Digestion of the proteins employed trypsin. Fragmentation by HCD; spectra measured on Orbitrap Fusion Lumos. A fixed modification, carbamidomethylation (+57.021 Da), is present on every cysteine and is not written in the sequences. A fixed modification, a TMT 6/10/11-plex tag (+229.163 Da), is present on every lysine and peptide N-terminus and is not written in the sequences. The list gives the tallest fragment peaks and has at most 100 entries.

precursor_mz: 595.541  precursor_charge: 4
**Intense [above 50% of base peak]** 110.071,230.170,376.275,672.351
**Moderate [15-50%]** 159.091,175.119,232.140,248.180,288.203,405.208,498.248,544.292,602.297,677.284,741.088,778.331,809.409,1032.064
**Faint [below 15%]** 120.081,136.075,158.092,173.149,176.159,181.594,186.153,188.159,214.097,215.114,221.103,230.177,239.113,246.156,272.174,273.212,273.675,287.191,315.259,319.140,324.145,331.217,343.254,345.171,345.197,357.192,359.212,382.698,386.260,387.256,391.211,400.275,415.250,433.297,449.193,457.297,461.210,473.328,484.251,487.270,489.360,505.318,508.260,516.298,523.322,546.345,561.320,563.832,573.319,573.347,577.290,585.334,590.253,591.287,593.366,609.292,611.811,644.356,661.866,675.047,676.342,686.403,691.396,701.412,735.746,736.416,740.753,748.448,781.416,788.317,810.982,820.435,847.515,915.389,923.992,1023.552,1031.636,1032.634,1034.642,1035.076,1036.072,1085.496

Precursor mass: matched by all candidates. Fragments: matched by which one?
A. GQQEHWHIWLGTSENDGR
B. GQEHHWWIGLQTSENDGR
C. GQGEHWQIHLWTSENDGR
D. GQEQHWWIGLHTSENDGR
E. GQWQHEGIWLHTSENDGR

D - GQEQHWWIGLHTSENDGR.

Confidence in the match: near certain
What each peak is: imm. H at 110.071; y1-NH3 at 158.092; imm. W at 159.091; y1 at 175.119; y2-NH3 at 215.114; tag ion at 230.170; y2 at 232.140; b1 at 287.191; int WIG at 357.192; a2 at 387.256; b5++ at 405.208; b2 at 415.250; y8-H2O++ at 449.193; y4 at 461.210; b6++ at 498.248; a3 at 516.298; b3 at 544.292; y5 at 590.253; b7++ at 591.287; a4 at 644.356; b4 at 672.351; b9++ at 676.342; y6 at 677.284; y7 at 778.331; a5 at 781.416; b5 at 809.409; y8 at 915.389; y10 at 1085.496